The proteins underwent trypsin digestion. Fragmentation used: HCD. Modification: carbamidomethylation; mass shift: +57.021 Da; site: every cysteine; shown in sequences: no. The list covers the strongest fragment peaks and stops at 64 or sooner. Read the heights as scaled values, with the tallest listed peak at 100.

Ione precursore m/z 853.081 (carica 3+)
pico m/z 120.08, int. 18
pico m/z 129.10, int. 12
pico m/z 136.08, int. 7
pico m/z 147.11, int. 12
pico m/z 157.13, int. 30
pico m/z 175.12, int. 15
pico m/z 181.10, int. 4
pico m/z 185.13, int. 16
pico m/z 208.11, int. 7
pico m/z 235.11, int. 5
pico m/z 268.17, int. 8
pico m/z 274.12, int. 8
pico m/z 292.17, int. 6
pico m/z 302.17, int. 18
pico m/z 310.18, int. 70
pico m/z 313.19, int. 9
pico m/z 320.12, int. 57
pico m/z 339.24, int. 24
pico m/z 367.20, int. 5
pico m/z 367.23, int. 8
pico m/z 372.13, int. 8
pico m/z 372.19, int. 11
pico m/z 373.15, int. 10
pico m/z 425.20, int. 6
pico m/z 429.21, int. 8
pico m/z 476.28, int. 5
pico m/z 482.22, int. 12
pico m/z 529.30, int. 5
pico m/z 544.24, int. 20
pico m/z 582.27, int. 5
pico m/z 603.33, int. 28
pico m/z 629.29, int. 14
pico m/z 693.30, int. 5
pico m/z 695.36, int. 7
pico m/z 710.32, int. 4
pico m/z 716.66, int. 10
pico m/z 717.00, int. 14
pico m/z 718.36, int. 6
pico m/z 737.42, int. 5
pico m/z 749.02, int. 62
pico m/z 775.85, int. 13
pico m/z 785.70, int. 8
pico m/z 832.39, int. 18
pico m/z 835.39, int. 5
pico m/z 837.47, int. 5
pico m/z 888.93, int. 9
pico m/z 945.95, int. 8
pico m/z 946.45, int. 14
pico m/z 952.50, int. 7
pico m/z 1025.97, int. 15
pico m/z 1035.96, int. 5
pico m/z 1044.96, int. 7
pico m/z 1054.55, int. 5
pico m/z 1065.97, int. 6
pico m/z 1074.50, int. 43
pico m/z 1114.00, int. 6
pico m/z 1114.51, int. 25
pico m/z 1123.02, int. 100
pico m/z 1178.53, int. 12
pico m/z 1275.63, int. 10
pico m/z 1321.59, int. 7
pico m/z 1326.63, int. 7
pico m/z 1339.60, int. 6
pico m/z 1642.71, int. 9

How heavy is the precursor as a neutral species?
2556.221 Da; that is (m/z − 1.00728) times 3.

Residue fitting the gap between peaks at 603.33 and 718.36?
Between the peaks lies a gap of 115.03, matching aspartate (D), for which the residue mass is 115.03.

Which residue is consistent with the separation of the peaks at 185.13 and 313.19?
That is a gap of 128.06, so it matches glutamine (Q) (residue mass 128.06).

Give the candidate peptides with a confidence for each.
ALQPPCNLLMQSEEVEDSGGARR
Conf.: almost certain, 99%

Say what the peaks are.
1123.02 [y20^2+]; 749.02 [y20^3+]; 1074.50 [y19^2+]; 157.13 [a2]; 603.33 [y6]; 1114.51 [y20-NH3^2+]; 832.39 [y15^2+]; 302.17 [y6^2+]; 185.13 [b2]; 1025.97 [y18^2+]; 175.12 [y1]; 946.45 [y17^2+ M+1]; 775.85 [y14^2+]; 1178.53 [y21-NH3^2+]; 888.93 [y16^2+]; 313.19 [b3]; 945.95 [y17^2+]; 372.13 [int(PCN)]; 695.36 [int(PPCNLL)]; 718.36 [y7]; 1065.97 [y19-NH3^2+]; 582.27 [int(PPCNL)]; 710.32 [y13^2+]